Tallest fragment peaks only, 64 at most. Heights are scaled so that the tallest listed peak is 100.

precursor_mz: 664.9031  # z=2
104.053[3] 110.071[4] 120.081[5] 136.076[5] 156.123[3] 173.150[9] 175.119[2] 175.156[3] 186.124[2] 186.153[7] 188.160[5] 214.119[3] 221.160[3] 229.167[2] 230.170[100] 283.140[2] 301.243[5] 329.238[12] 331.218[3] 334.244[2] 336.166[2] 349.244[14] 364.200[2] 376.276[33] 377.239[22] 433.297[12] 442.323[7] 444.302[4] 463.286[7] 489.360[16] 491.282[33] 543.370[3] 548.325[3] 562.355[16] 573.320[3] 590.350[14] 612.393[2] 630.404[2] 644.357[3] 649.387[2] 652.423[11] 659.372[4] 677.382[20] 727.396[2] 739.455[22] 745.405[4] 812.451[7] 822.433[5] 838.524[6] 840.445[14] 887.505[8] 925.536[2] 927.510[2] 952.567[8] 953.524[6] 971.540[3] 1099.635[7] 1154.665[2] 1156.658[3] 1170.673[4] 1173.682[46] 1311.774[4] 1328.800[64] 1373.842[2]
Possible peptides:
  (tmt)-FNVSYLK(tmt)	99%
Formula: C58[13C]8H103N11[15N]2O15
Cleavages seen: 6 of 6
Protein: Galectin-10 (CLC, Q05315)
Residues: 135-141
Protein's organism: Homo sapiens
Ion assignments: 376.276: y1 | 489.360: y2 | 652.423: y3 | 739.455: y4 | 838.524: y5 | 952.567: y6 | 377.239: b1 | 491.282: b2 | 590.350: b3 | 677.382: b4 | 840.445: b5 | 953.524: b6 | 573.320: b3-NH3 | 659.372: b4-H2O | 822.433: b5-H2O | 349.244: a1 | 463.286: a2 | 562.355: a3 | 649.387: a4 | 812.451: a5 | 925.536: a6 | 1328.800: prec | 186.124: int. NV-CO | 214.119: int. NV | 120.081: imm(F) | 136.076: imm(Y) | 230.170: tag ion

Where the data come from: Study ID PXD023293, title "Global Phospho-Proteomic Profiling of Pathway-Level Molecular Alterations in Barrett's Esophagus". The sample was taken from Homo sapiens. Digestion of the proteins employed trypsin. The instrument in this experiment was Q Exactive HF-X. Fragment m/z values are singly charged equivalents where a charge could be assigned, and as recorded otherwise.